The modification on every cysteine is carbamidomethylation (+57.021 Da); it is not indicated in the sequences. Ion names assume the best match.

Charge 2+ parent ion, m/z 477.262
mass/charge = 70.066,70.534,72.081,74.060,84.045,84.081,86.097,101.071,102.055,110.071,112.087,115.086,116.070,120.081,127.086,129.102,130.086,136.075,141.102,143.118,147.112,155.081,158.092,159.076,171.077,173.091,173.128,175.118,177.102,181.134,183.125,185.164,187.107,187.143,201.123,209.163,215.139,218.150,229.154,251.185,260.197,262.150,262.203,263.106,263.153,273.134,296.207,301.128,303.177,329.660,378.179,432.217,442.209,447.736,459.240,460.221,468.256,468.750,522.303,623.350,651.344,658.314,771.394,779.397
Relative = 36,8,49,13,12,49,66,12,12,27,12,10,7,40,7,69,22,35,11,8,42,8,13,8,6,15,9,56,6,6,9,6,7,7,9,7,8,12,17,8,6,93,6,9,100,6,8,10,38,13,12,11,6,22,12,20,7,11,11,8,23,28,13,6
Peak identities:
y1 175.118
y2 303.177
y3 432.217
y5 658.314
y5^2 329.660
y6 771.394
b1 183.125
b2 296.207
b4 522.303
b5 651.344
b6 779.397
y1-NH3 158.092
a5 623.350
prec-H2O^2 468.256
prec-NH3^2 468.750
immonium P 70.066
immonium E-H2O 84.045
immonium L/I 86.097
immonium Q 101.071
immonium E 102.055
immonium R-NH3 112.087
Ranked matches: {"[+26.0157]-RLPEEQR": "80%", "other": "20%"}

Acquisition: Protease used: trypsin. Note that the data were acquired on Q Exactive Plus with HCD fragmentation.